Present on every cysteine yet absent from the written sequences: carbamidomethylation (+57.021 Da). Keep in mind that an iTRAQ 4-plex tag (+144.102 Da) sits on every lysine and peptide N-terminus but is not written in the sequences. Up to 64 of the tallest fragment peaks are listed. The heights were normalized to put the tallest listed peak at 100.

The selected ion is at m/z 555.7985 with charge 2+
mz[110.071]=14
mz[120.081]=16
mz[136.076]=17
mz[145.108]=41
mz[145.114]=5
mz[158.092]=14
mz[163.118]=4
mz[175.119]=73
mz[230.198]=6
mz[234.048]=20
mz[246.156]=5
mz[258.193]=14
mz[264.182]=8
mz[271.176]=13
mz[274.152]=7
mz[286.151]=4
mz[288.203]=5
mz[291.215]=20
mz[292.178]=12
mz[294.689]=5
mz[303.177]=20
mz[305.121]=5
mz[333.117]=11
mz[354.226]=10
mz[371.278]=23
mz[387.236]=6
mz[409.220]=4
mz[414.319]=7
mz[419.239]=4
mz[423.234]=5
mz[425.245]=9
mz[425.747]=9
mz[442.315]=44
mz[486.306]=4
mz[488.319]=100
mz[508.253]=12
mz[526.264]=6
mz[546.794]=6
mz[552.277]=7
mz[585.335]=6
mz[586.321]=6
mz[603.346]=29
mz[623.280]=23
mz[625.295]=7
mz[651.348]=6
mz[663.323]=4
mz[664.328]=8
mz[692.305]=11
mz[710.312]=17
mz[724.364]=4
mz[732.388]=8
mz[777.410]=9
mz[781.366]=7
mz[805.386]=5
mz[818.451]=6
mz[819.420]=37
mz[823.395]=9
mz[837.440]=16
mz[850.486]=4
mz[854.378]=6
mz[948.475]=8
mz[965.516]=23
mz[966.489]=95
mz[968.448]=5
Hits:
* ELVSEFSR [75%]
Explained peaks:
imm(F) 120.081
tag ion 145.108
y1-NH3 158.092
y1 175.119
a1 246.156
b1 274.152
b2 387.236
y3 409.220
b3 486.306
precursor-H2O²⁺ 546.794
y5 625.295
y6 724.364
y7 837.440

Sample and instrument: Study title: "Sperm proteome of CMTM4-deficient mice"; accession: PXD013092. Taxon: Mus musculus. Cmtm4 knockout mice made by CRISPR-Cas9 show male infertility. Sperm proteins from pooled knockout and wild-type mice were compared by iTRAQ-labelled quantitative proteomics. Protease: trypsin. The data come from Q Exactive.